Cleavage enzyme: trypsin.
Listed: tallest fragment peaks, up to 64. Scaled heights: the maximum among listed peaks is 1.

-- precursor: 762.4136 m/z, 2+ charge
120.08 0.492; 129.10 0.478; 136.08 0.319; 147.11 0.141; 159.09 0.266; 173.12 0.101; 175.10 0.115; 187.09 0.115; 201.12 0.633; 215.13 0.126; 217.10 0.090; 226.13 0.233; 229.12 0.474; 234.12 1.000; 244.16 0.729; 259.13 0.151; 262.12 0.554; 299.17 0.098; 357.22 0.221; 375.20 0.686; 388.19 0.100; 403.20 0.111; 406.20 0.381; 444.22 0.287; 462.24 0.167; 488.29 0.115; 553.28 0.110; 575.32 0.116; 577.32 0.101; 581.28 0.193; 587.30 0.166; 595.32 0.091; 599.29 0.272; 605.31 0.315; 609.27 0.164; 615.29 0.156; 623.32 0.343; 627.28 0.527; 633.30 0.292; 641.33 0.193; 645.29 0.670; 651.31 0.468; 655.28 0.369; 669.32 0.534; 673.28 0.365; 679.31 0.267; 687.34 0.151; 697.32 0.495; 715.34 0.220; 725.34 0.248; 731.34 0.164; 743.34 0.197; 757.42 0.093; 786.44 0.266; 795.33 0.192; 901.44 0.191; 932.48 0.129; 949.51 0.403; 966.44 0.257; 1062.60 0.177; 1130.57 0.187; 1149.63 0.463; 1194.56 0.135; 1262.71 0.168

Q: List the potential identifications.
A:
  NFLSLYGQLLNKN | very strong, 99%

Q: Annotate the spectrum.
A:
120.08,immonium F
136.08,immonium Y
234.12,a2
262.12,b2
299.17,internal-GQL
375.20,b3
444.22,b4-H2O
462.24,b4
488.29,y4
575.32,b5
786.44,y7
932.48,y8-NH3
949.51,y8
1062.60,y9
1149.63,b10
1262.71,y11